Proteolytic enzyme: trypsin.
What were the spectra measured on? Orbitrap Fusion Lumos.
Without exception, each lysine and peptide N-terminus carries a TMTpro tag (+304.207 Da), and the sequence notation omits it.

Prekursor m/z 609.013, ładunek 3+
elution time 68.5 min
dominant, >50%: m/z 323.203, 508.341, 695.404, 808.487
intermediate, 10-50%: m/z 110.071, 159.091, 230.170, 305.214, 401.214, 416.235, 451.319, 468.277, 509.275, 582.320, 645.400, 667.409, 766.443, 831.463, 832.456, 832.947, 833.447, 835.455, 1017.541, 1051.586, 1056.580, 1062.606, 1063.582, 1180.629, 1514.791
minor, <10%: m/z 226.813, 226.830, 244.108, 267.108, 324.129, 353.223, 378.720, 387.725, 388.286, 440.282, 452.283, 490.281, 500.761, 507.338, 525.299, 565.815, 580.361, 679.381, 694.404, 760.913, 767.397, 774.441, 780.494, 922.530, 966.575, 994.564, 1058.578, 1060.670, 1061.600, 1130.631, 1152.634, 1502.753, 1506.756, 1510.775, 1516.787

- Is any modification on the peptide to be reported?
  None to report.

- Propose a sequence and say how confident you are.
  {"YGGLLWGEHGK": "firm"}

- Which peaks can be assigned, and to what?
  110.07 (immonium H), 159.09 (immonium W), 244.11 (internal WG), 267.11 (internal EH), 305.21 (whole tag), 323.20 (y3^2), 324.13 (internal GEH), 378.72 (y4-H2O^2), 387.73 (y4^2), 416.24 (y5^2), 440.28 (a1), 451.32 (y1), 468.28 (b1), 500.76 (y6-NH3^2), 508.34 (y2), 509.28 (y6^2), 525.30 (b2), 565.82 (y7^2), 582.32 (b3), 645.40 (y3), 667.41 (a4), 679.38 (y10^2), 695.40 (b4), 774.44 (y4), 780.49 (a5), 808.49 (b5), 831.46 (y5), 966.58 (a6), 994.56 (b6), 1017.54 (y6), 1051.59 (b7), 1130.63 (y7), 1152.63 (a8), 1180.63 (b8)